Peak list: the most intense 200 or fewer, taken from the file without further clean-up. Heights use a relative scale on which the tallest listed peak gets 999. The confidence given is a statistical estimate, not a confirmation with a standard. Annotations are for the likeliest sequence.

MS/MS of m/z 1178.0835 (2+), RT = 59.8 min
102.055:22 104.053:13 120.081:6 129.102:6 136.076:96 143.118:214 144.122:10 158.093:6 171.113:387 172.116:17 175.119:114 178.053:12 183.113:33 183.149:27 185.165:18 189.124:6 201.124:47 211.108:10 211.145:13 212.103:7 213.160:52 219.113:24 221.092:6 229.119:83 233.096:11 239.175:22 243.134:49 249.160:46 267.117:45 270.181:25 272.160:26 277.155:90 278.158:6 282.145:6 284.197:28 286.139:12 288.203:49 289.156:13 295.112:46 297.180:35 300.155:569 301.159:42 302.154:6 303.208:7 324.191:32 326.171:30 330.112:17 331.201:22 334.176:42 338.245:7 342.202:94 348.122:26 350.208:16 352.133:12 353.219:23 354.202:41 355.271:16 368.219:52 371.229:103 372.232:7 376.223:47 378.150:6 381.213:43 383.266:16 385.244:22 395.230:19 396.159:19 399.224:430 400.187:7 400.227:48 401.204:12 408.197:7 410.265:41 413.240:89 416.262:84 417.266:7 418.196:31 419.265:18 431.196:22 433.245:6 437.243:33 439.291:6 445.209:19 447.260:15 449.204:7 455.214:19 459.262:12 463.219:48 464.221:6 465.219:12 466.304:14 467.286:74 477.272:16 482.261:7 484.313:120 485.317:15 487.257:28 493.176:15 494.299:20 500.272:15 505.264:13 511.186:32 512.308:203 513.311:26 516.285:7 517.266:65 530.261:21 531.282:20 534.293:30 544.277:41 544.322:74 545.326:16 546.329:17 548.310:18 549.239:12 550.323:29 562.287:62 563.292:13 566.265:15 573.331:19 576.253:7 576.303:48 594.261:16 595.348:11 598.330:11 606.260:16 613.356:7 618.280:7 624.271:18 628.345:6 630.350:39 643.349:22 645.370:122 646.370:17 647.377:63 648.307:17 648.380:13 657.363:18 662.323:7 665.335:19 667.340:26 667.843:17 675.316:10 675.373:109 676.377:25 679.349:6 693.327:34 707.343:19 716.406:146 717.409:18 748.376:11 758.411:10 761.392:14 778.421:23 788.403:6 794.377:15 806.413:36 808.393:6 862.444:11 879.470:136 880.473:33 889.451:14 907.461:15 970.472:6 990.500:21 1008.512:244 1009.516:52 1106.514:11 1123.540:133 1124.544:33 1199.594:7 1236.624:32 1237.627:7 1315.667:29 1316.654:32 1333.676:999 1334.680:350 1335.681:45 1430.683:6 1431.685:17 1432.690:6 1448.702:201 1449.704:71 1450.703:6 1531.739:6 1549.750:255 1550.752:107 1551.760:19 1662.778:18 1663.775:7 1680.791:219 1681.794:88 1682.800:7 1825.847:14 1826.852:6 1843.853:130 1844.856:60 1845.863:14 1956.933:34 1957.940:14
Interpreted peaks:
mz,ion
175.119,y1
288.203,y2
416.262,y3
544.322,y4
645.370,y5
716.406,y6
879.470,y7
1008.512,y8
1123.540,y9
1236.624,y10
1333.676,y11
667.340,y11++
1448.702,y12
1549.750,y13
1680.791,y14
1843.853,y15
1956.933,y16
171.113,b2
300.155,b3
399.224,b4
512.308,b5
675.373,b6
806.413,b7
907.461,b8
158.093,y1-NH3
628.345,y5-NH3
862.444,y7-NH3
990.500,y8-H2O
1106.514,y9-NH3
1315.667,y11-H2O
1316.654,y11-NH3
1430.683,y12-H2O
1431.685,y12-NH3
1531.739,y13-H2O
1662.778,y14-H2O
1825.847,y15-H2O
282.145,b3-H2O
381.213,b4-H2O
494.299,b5-H2O
657.363,b6-H2O
788.403,b7-H2O
889.451,b8-H2O
143.118,a2
272.160,a3
371.229,a4
484.313,a5
647.377,a6
778.421,a7
183.149,int. PI-CO
185.165,int. VL-CO
201.124,int. EV-CO
211.108,int. EV-H2O
211.145,int. PI
213.160,int. VL
229.119,int. EV
233.096,int. MT
243.134,int. LE
249.160,int. LY-CO
267.117,int. YM-CO
277.155,int. LY
295.112,int. YM
324.191,int. LEV-H2O
326.171,int. DPI
330.112,int. MTD-H2O
342.202,int. LEV
348.122,int. MTD
376.223,int. VLY
378.150,int. YMT-H2O
396.159,int. YMT
408.197,int. LYM
455.214,int. PIDE
505.264,int. EVLY
511.186,int. YMTD
618.280,int. PIDEY
102.055,immonium E
104.053,immonium M
136.076,immonium Y
144.122,a2 iso1
172.116,b2 iso1
278.158,int. LY iso1
301.159,b3 iso1
372.232,a4 iso1
400.227,b4 iso1
417.266,y3 iso1
485.317,a5 iso1
513.311,b5 iso1
545.326,y4 iso1
646.370,y5 iso1
648.380,a6 iso1
667.843,y11++ iso1
676.377,b6 iso1
717.409,y6 iso1
880.473,y7 iso1
1009.516,y8 iso1
1124.544,y9 iso1
1237.627,y10 iso1
1334.680,y11 iso1
1335.681,y11 iso2
1432.690,y12-NH3 iso1
1449.704,y12 iso1
1450.703,y12 iso2
1550.752,y13 iso1
1551.760,y13 iso2
1663.775,y14-H2O iso1
1681.794,y14 iso1
1682.800,y14 iso2
1826.852,y15-H2O iso1
1844.856,y15 iso1
1845.863,y15 iso2
1957.940,y16 iso1
Suggested sequence: GLEVLYMTDPIDEYATQQLR (99%)
Mods: none; Elemental formula: C104H163N25O35S; Calculated monoisotopic mass: 2354.1464 Da; Explained intensity: 81%; Observed mass: 2354.152 Da

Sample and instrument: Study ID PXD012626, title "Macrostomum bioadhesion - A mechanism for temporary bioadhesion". The sample material stems from Macrostomum lignano. Conditions of this sample: strain: DV1; material: tail tissue; extract: deglycosylated. Enzyme used for proteolysis: trypsin. Mass spectrometer Q Exactive, fragmentation HCD.